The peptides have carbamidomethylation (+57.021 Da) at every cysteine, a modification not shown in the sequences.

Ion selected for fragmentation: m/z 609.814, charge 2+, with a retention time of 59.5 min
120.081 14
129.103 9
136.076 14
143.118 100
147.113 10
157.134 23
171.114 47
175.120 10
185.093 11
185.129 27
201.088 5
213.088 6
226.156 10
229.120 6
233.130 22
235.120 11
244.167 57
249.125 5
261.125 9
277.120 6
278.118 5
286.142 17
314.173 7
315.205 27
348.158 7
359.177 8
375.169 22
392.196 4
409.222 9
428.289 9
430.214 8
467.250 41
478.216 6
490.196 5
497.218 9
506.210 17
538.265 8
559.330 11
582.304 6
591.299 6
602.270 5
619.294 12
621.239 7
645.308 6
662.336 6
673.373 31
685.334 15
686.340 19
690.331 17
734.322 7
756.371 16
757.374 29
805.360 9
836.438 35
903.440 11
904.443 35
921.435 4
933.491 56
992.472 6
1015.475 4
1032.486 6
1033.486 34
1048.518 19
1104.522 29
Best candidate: GLDPYNMLAPK
How sure: confident
Modifications: none
Elemental formula: C55H87N13O16S
Matched intensity: 60%
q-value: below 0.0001
Measured neutral mass: 1217.613 Da
Order not fixed by the main ion series: G1-L2
Fragment assignments:
120.081 14 unknown
129.103 9 y1-H2O
136.076 14 Y immonium
143.118 100 a2
147.113 10 y1
157.134 23 unknown
171.114 47 b2
175.120 10 unknown
185.093 11 DP-CO internal
185.129 27 unknown
201.088 5 unknown
213.088 6 DP internal
226.156 10 y2-H2O
229.120 6 LD internal
233.130 22 PY-CO internal
235.120 11 unknown
244.167 57 y2
249.125 5 unknown
261.125 9 PY internal
277.120 6 unknown
278.118 5 unknown
286.142 17 b3
314.173 7 unknown
315.205 27 y3
348.158 7 unknown
359.177 8 NML internal
375.169 22 PYN internal
392.196 4 unknown
409.222 9 unknown
428.289 9 y4
430.214 8 NMLA internal
467.250 41 y8 2+
478.216 6 unknown
490.196 5 DPYN internal
497.218 9 unknown
506.210 17 PYNM internal
538.265 8 unknown
559.330 11 y5
582.304 6 unknown
591.299 6 unknown
602.270 5 unknown
619.294 12 PYNML internal
621.239 7 unknown
645.308 6 unknown
662.336 6 unknown
673.373 31 y6
685.334 15 unknown
686.340 19 unknown
690.331 17 PYNMLA internal
734.322 7 unknown
756.371 16 unknown
757.374 29 unknown
805.360 9 unknown
836.438 35 y7
903.440 11 unknown
904.443 35 unknown
921.435 4 unknown
933.491 56 y8
992.472 6 unknown
1015.475 4 unknown
1032.486 6 unknown
1033.486 34 unknown
1048.518 19 y9
1104.522 29 unknown
Probably co-isolated: IAEFAFEYAR/2 at m/z 608.81, with y1 175.120, b2 185.129, b3 314.173, y3 409.222, y4 538.265, y5 685.334, y6 756.371, y7 903.440, y8 1032.486

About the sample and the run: The sample was sourced from Zalophus californianus. Post-mortem CSF (100 µg protein) lysed in SDS/TEAB, reduced with DTT, alkylated with chloroacetamide, S-Trap trypsin digestion, C18 cleanup; nano-LC C18 65 min gradient on Orbitrap Fusion Lumos, positive mode, DDA with HCD. Sample details: material: cerebrospinal fluid; setting: stranded animals in rehabilitation, collected post-mortem. Enzyme: trypsin. Instrument used: Orbitrap Fusion Lumos.